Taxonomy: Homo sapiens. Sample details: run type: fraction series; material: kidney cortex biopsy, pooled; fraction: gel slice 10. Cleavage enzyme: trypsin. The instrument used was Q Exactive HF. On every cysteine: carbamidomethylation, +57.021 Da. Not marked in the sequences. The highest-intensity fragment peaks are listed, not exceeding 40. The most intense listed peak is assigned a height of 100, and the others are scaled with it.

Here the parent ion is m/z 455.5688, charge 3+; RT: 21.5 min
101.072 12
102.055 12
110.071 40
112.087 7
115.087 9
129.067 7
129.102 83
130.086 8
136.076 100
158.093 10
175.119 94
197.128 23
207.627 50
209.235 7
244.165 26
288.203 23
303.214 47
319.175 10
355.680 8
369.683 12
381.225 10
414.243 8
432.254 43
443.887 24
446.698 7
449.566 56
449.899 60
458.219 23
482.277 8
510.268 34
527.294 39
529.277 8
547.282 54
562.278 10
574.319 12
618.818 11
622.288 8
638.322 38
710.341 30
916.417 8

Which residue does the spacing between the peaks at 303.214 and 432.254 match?
Peak-to-peak difference 129.040; matches glutamate (E), residue mass 129.043.

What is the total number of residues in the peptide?
The peptide is 10 residues long.

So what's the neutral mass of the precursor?
1363.685 Da. Working: subtract the proton mass 1.00728 from the m/z, then multiply by 3.

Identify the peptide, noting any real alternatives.
QLREQYDEKR (0.99)

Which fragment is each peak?
Imm-Y 136.076; y_1 175.119; prec-NH3(3+) 449.899; prec-H2O(3+) 449.566; y_4 547.282; y_3-H2O(2+) 207.627; y_2 303.214; y_3 432.254; b_4 527.294; b_5-NH3 638.322; b_4-NH3 510.268; y_5 710.341; b_7-H2O(2+) 458.219; Imm-E 102.055; a_1 101.072; y_9(2+) 618.818; y_8(2+) 562.278; y_1-NH3 158.093; b_5-H2O(2+) 319.175; b_3-NH3 381.225; y_5(2+) 355.680; y_3-H2O 414.243; y_4-H2O 529.277; b_7-NH3 916.417; Imm-R-NH3 112.087

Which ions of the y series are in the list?
y1, y2, y3, y4, y5, y8 and y9.

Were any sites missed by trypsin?
Yes: after R3 and K9 (2 in all).

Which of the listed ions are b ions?
b4.